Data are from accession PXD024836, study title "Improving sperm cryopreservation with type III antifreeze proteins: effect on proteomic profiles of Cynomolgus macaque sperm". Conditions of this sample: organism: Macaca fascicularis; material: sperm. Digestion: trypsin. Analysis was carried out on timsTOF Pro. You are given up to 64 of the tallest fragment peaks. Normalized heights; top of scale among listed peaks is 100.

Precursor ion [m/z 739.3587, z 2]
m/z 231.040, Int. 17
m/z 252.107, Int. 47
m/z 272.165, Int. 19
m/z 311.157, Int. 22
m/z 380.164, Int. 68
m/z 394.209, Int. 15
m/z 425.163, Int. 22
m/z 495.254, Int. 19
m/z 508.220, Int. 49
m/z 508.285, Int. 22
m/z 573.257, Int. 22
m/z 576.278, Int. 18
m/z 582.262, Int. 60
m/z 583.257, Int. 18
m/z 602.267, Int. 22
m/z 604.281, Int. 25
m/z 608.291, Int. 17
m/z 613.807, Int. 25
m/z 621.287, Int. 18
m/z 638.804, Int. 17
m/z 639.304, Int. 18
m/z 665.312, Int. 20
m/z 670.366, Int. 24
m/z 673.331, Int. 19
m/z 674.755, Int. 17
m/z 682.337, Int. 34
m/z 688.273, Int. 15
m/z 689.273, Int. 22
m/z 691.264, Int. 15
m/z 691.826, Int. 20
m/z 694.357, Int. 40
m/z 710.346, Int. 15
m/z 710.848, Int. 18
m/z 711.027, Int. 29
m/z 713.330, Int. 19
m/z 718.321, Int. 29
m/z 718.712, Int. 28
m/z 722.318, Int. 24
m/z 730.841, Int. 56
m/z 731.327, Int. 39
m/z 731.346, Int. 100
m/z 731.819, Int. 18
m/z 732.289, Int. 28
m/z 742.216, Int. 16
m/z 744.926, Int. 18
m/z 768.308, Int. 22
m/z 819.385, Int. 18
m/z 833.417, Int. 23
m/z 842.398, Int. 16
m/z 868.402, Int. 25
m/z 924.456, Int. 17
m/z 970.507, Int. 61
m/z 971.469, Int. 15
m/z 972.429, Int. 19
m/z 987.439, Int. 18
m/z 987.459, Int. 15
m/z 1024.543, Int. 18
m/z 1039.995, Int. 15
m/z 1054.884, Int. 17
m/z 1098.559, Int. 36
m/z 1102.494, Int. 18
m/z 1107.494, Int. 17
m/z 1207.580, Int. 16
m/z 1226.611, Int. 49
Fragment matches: 272.165 (y(2) +PR); 508.285 (y(4) +HV); 694.357 (y(6) +GE); 970.507 (y(8) +IY); 1098.559 (y(9) +Q); 1226.611 (y(10) +Q); 613.807 (y(10)^2+); 682.337 (y(11)^2+ +H); 252.107 (b(2) +NH); 380.164 (b(3) +Q); 508.220 (b(4) +Q); 1107.494 (b(9)); 673.331 (y(11)-H2O^2+); 604.281 (b(5)-NH3); 730.841 (p-NH3^2+)
Candidates, best first:
#1 NHQQIYGEHVPR (99%)
Monoisotopic mass: 1476.7222 Da
Explained intensity: 34%
Measured neutral mass: 1476.703 Da